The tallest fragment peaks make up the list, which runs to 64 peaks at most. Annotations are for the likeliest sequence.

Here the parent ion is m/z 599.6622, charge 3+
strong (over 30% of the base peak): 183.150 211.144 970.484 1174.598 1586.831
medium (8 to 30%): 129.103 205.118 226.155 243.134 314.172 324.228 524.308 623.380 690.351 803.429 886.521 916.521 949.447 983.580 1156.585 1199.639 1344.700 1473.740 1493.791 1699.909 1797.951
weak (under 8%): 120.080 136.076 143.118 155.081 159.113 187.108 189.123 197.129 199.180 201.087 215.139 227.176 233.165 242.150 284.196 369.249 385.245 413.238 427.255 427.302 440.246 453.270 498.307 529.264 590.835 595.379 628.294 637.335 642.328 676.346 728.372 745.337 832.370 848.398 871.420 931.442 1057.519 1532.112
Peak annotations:
205.118  y2
676.346  y6
848.398  y8
949.447  y9
1174.598  y11
637.335  y12^2
1344.700  y13
1473.740  y14
1586.831  y15
1699.909  y16
211.144  b2
324.228  b3
453.270  b4
524.308  b5
623.380  b6
1493.791  b14
187.108  y2-18
931.442  y9-18
1156.585  y11-18
728.372  y14-18^2
183.150  a2
595.379  a6
197.129  VP internal
199.180  LL-28 internal
201.087  EA internal
215.139  LE-28 internal
226.155  PK internal
227.176  LL internal
243.134  LE internal
314.172  LEA internal
413.238  LEAV internal
427.255  LLEA internal
628.294  PKTGDE internal
Leading candidate: PLLEAVPKTGDEKDVSV
Estimated probability: 0.99
Formula: C79H133N19O28
Calculated mass: 1795.9567 Da
Bond coverage: 11 of 16
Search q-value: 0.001
Organism: Homo sapiens

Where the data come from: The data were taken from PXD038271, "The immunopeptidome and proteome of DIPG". The sample is from Homo sapiens. Peptides analyzed as is, no protease digest.